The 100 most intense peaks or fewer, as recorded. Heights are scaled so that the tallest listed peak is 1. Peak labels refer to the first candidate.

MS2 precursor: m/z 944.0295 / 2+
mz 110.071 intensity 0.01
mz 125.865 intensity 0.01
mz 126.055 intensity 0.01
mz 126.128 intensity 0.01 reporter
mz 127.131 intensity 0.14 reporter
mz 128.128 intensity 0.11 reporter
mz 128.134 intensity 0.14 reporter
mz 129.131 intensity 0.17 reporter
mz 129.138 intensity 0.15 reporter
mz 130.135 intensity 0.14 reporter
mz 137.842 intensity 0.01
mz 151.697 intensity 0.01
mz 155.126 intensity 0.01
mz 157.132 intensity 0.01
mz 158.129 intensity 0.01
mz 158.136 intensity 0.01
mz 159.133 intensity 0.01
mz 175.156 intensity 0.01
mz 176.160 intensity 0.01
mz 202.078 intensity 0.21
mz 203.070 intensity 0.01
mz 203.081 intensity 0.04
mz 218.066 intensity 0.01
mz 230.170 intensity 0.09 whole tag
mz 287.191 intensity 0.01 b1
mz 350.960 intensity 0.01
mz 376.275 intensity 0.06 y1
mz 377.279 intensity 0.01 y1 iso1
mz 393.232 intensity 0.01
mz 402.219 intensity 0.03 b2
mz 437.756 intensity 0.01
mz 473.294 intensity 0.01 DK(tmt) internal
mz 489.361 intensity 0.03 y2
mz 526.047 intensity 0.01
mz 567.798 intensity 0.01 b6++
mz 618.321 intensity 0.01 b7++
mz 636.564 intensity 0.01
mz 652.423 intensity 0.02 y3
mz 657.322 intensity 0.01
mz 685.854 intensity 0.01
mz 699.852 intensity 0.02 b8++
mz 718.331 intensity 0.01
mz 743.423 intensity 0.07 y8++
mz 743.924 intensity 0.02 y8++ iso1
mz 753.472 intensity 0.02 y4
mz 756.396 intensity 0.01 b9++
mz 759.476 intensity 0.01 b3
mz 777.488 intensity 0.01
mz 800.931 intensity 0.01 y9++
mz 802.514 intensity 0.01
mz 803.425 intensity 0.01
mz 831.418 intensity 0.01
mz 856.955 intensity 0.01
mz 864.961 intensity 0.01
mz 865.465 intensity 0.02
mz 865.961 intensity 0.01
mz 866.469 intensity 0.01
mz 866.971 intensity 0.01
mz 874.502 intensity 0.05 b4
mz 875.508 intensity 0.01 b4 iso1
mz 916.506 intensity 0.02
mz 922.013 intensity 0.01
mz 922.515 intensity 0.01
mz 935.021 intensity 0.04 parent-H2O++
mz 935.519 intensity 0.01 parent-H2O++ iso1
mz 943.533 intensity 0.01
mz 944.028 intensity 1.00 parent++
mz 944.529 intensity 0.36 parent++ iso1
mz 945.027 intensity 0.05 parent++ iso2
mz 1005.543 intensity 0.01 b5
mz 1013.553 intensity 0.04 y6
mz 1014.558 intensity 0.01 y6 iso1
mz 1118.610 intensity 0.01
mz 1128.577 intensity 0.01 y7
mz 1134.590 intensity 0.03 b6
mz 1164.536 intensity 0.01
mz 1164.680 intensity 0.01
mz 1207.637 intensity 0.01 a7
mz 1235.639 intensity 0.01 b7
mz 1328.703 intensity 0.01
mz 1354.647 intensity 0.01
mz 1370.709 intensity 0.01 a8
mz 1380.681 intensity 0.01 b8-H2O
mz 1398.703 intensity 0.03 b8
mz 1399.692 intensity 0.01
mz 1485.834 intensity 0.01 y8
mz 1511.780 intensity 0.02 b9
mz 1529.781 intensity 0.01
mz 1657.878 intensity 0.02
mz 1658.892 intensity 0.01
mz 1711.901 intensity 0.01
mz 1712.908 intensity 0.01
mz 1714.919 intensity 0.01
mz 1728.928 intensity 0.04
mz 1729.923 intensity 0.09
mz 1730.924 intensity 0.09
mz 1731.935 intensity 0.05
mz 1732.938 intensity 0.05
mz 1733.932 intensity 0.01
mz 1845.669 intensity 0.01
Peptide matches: {"(tmt)-GDK(tmt)DMETYLK(tmt)": 0.99}
Calculated monoisotopic mass: 1886.0428 Da
Mass error: +0.9 ppm
Matched intensity: 75%
Cleavages seen: 9 of 9
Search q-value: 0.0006
Precursor neutral mass: 1886.044 Da

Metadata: The sample was taken from Chryseobacterium sp. P567. The sample: strain: WX1; material: cells; time: 24 h; medium: doxycycline degradation medium. The digesting enzyme was trypsin. Note that the data were acquired on Orbitrap Exploris 480 with HCD fragmentation.